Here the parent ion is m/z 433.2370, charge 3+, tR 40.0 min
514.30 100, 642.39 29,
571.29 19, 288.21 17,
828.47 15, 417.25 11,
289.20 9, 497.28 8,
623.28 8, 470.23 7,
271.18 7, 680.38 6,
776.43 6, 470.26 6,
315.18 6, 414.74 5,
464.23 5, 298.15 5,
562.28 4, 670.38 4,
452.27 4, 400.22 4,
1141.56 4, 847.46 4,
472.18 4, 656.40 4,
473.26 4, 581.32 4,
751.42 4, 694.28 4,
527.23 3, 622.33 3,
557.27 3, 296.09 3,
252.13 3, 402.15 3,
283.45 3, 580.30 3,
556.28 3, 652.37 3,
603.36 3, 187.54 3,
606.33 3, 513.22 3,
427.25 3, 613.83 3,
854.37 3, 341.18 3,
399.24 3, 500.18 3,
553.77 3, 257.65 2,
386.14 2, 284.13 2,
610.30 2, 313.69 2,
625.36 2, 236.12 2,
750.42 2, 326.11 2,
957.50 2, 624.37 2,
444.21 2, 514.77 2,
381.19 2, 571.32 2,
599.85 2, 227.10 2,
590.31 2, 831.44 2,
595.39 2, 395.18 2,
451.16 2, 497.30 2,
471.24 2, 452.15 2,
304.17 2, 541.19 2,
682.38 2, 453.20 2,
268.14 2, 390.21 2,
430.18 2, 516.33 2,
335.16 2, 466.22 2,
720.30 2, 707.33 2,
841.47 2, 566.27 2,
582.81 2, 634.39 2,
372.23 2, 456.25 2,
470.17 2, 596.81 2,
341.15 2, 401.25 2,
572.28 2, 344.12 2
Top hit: ALSSE(-h2o)WKPEIR (70%); or ALS(-h2o)SEWKPEIR (10%); or ALSS(-h2o)EWKPEIR (10%)
The site of the modification is ambiguous.
Source protein: Neural cell adhesion molecule 1 (NCAM1, P13591)
Location: 651-661
Organism: Homo sapiens
Measured neutral mass: 1296.689 Da
Labelled peaks for the first candidate:
  288.21 y2+
  417.25 y3+
  514.30 y4+
  257.65 y4++
  642.39 y5+
  828.47 y6+
  414.74 y6++
  470.26 y7++
  613.83 y10++
  470.23 b5+
  271.18 y2-NH3+
  399.24 y3-H2O+
  400.22 y3-NH3+
  497.28 y4-NH3+
  624.37 y5-H2O+
  625.36 y5-NH3+
  341.18 b4-H2O+
  553.77 b10-NH3++
  227.10 internal-PE
  315.18 internal-WK
  472.18 internal-SSE(-h2o)W

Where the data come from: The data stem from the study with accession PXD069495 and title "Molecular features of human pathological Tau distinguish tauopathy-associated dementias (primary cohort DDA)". Species of origin: Homo sapiens. Conditions of this sample: material: cerebral cortex; clinical group: chronic traumatic encephalopathy; extract: sarkosyl-insoluble fraction. Proteins were cut into peptides with trypsin. The instrument was timsTOF Pro.